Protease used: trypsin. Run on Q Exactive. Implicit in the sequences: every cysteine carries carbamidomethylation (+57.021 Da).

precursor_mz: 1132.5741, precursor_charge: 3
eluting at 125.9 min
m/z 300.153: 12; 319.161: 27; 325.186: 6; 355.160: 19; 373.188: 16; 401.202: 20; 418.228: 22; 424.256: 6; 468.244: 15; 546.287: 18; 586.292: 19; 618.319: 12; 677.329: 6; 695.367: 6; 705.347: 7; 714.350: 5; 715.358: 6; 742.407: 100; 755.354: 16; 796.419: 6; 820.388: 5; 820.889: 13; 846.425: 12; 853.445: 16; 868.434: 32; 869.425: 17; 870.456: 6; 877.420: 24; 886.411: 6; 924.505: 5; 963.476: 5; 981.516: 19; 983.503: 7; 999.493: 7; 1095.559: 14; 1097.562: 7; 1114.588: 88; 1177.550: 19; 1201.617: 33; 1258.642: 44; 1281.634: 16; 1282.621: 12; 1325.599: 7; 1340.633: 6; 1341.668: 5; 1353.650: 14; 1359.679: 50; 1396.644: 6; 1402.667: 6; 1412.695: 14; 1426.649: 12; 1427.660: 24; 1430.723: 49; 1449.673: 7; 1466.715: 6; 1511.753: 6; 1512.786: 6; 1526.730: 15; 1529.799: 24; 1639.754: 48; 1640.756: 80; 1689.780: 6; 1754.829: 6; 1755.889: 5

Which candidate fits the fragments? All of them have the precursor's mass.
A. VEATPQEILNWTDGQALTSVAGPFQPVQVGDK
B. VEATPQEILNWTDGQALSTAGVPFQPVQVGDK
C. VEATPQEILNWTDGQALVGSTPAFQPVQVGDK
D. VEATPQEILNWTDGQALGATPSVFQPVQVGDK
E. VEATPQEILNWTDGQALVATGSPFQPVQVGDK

E, sequence VEATPQEILNWTDGQALVATGSPFQPVQVGDK. Number of matched b and y ions: 14 for A, 14 for B, 14 for C, 13 for D and 18 for E.

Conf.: 0.99
Fragment matches:
  300.15 b3
  319.16 y3
  325.19 int QPV
  355.16 int PQE
  373.19 int PFQ
  401.20 b4
  418.23 y4
  424.26 int PVQV
  468.24 int PQEI
  546.29 y5
  695.37 int PQEILN
  742.41 y7
  755.35 b7
  853.45 y8-NH3
  868.43 b8
  870.46 y8
  981.52 b9
  1095.56 b10
  1097.56 y10-NH3
  1114.59 y10
  1201.62 y11
  1258.64 y12
  1281.63 b11
  1341.67 y13-H2O
  1359.68 y13
  1412.70 y14-H2O
  1430.72 y14
  1512.79 y15-NH3
  1529.80 y15